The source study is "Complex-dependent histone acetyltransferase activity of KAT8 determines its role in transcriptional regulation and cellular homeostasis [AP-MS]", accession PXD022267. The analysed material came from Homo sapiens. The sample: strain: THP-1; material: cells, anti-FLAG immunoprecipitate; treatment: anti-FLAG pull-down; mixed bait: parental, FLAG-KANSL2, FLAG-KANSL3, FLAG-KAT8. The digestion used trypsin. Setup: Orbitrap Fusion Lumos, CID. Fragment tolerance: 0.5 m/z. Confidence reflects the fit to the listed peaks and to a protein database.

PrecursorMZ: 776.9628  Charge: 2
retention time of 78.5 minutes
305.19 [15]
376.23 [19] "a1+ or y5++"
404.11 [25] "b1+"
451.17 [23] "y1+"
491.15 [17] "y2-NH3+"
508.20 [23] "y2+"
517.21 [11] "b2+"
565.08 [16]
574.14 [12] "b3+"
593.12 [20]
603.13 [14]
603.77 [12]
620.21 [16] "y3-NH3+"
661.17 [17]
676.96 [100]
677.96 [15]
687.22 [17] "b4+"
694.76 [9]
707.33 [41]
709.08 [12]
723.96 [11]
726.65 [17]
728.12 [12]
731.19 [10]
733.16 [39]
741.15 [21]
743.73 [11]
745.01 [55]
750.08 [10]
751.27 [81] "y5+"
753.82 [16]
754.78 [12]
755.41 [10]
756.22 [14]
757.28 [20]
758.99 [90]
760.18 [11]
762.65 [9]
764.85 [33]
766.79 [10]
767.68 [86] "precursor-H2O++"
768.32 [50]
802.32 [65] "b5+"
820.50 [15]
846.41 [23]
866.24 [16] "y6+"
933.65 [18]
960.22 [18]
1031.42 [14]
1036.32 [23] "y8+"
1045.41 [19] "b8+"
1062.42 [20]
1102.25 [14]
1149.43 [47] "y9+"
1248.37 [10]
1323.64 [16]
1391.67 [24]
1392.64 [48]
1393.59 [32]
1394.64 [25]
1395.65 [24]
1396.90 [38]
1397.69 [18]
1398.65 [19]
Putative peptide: (+304.21)-VLGIDGGEGK(+304.21)
Estimated confidence: 0.99
Also possible: none in contention
Molecular formula: C56[13C]14H119N13[15N]4O21; Theoretical neutral mass: 1551.9118 Da; Intensity explained: 31%; Backbone bonds with an ion: 7 of 9; Protein match: Alcohol dehydrogenase 1 (ADH1, P00330); Protein positions: 198-207; Species: Saccharomyces cerevisiae; Order not fixed by the main ion series: G6-E8